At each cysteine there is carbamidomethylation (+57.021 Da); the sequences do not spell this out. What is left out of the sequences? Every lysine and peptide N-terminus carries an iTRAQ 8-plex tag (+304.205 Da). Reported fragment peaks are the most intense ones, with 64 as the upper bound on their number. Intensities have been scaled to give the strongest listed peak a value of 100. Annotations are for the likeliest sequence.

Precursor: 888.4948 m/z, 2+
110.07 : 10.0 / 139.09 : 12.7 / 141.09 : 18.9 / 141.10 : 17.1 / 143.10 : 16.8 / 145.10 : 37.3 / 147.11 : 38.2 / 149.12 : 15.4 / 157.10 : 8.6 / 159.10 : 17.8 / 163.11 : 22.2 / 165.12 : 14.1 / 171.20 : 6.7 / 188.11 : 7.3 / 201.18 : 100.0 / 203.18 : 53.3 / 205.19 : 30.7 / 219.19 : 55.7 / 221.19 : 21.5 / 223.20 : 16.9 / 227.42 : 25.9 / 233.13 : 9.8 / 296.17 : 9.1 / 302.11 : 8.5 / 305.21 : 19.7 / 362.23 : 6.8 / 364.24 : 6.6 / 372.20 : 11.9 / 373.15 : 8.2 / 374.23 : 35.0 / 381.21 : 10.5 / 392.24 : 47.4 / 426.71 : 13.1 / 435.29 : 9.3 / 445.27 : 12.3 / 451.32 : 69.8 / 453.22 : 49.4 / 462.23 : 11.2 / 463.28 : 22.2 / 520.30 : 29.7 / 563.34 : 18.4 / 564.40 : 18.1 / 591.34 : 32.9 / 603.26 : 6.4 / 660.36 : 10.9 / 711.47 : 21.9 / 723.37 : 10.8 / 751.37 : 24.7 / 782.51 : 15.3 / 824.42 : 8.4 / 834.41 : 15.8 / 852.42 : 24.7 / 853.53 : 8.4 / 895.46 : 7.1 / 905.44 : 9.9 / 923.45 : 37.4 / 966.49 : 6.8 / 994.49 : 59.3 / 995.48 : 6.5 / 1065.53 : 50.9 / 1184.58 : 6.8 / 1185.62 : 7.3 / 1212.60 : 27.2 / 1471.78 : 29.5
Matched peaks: y1 +K (451.32), y2 +L (564.40), y3 +F (711.47), y4 +A (782.51), y5 +A (853.53), b1 +S (392.24), b2 +A (463.28), b3 +G (520.30), b4 +A (591.34), b5 +C (751.37), b6 +T (852.42), b7 +A (923.45), b8 +A (994.49), b9 +A (1065.53), b10 +F (1212.60), b2-H2O (445.27), b6-H2O (834.41), b7-H2O (905.44), a1 (364.24), a2 (435.29), a4 (563.34), a5 (723.37), a6 (824.42), a7 (895.46), a8 (966.49), tag ion (305.21)
Interpretation: SAGACTAAAFLK
ID confidence: 99%
Elemental formula: C64[13C]14H130N20[15N]2O22S | Backbone bonds with an ion: 11 of 11 | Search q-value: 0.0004

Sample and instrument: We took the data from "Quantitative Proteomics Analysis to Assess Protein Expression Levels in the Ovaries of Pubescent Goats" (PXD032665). The sample was obtained from Capra hircus. Peptides were produced with trypsin as the protease. Recorded on Q Exactive HF.